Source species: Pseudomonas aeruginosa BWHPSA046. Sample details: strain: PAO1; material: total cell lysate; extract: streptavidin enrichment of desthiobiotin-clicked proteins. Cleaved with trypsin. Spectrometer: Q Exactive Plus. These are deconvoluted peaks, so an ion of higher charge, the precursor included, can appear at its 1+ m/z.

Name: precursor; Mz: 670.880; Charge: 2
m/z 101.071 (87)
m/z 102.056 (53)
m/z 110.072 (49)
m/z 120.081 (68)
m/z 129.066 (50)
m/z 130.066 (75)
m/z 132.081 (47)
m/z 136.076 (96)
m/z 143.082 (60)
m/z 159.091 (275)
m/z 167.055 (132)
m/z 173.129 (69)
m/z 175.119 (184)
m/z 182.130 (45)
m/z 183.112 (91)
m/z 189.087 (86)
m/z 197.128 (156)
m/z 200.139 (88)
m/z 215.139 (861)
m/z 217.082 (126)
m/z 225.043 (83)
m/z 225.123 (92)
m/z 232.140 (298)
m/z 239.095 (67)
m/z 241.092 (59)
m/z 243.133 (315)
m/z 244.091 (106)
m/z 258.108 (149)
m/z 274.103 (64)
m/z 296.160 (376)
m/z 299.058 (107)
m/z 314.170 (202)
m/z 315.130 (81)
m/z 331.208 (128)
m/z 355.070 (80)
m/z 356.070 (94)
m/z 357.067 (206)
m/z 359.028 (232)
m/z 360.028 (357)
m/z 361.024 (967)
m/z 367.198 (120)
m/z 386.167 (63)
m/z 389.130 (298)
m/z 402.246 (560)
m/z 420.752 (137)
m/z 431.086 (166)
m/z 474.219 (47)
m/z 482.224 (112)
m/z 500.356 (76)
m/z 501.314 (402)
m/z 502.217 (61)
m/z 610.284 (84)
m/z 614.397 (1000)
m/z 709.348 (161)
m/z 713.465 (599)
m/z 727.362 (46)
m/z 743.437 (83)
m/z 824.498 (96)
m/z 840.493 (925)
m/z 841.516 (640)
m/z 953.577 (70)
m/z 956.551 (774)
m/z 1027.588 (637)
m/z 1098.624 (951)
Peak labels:
* 175.119 = y1 +R
* 232.140 = y2 +G
* 331.208 = y3 +V
* 402.246 = y4 +A
* 501.314 = y5 +V
* 614.397 = y6 +L
* 713.465 = y7 +V
* 841.516 = y8 +Q
* 956.551 = y9 +D
* 1027.588 = y10 +A
* 1098.624 = y11 +A
* 243.133 = b2 +EI
* 314.170 = b3 +A
* 727.362 = b7
* 824.498 = y8-NH3
* 225.123 = b2-H2O
* 296.160 = b3-H2O
* 367.198 = b4-H2O
* 482.224 = b5-H2O
* 610.284 = b6-H2O
* 709.348 = b7-H2O
* 102.056 = a1
* 215.139 = a2
* 143.082 = AA internal
* 244.091 = DQ internal
* 258.108 = AAD internal
* 315.130 = ADQ internal
* 386.167 = AADQ internal
* 101.071 = imm. Q
Sequence: EIAADQVLVAVGR [very high]
PTMs: none; Matched intensity: 62%; Bond coverage: 11 of 12; From protein: Dihydrolipoyl dehydrogenase (lpdV, Q9I1L9); Organism: Pseudomonas aeruginosa; Observed mass: 1339.745 Da